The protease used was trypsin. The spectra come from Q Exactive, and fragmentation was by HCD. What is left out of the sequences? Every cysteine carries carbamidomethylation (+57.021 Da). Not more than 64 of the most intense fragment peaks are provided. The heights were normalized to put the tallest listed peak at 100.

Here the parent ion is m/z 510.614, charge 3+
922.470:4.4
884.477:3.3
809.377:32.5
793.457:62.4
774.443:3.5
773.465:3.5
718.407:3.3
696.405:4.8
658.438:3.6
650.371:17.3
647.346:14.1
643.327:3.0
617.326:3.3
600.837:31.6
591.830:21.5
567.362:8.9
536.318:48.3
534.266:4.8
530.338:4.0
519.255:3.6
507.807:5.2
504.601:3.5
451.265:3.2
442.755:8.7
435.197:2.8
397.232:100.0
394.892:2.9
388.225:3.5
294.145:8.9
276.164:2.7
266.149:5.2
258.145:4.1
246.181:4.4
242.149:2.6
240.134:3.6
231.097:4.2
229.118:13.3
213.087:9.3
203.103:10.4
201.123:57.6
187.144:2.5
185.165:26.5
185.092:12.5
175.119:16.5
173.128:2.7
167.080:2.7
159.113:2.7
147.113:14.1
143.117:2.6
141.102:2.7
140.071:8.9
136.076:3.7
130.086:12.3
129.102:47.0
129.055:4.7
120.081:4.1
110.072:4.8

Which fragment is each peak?
- 175.119: y(1)
- 530.338: y(4)
- 658.438: y(5)
- 773.465: y(6)
- 451.265: y(7)²⁺
- 507.807: y(8)²⁺
- 536.318: y(9)²⁺
- 600.837: y(10)²⁺
- 650.371: y(11)²⁺
- 231.097: b(2)
- 442.755: y(7)-NH3²⁺
- 591.830: y(10)-H2O²⁺
- 213.087: b(2)-H2O
- 203.103: a(2)

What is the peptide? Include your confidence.
ETVEGLQDKLNKR
P(correct): 99%